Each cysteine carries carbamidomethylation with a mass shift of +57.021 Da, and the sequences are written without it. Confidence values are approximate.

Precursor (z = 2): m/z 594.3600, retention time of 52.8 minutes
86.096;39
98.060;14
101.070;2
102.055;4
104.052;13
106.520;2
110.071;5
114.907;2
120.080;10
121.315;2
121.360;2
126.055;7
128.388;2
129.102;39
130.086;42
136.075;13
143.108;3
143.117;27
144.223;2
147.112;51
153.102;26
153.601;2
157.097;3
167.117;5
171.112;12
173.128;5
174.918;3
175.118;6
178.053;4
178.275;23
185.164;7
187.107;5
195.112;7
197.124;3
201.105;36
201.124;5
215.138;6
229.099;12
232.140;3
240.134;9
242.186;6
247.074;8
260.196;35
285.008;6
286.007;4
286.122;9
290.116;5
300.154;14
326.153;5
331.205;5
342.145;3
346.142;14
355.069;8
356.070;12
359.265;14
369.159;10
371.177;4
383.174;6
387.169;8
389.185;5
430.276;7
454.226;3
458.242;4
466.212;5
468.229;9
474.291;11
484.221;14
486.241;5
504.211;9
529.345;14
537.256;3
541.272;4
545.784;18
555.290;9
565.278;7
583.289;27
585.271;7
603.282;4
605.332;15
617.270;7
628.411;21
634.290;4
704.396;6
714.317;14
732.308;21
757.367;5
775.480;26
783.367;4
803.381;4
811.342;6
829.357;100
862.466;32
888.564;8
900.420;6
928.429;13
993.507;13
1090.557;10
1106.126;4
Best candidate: GIEIFVVVVGR, 99%
PTMs: none
Precursor mass error: -1.6 ppm
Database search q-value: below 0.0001
Protein: Collagen alpha-1(VI) chain (COL6A1, P12109)
Measured neutral mass: 1186.705 Da
Cleavage: one end was not made by the enzyme
Residues whose order the peaks leave open: G1-I2
Explained peaks: 86.096 = immonium L/I, 143.117 = a2, 153.102 = b2-18, 775.480 = y7, 628.411 = y6, 529.345 = y5, 300.154 = b3, 171.112 = b2, 120.080 = immonium F, 888.564 = y8, 430.276 = y4, 175.118 = y1, 331.205 = y3, 102.055 = immonium E, 232.140 = y2

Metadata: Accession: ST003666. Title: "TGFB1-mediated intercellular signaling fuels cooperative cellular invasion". The sample is from Homo sapiens. Sample details: material: conditioned medium; strain: follower subpopulation. Proteins were subjected to digestion with trypsin. Precursors were fragmented using HCD; instrument: Thermo Orbitrap Fusion Lumos Tribrid.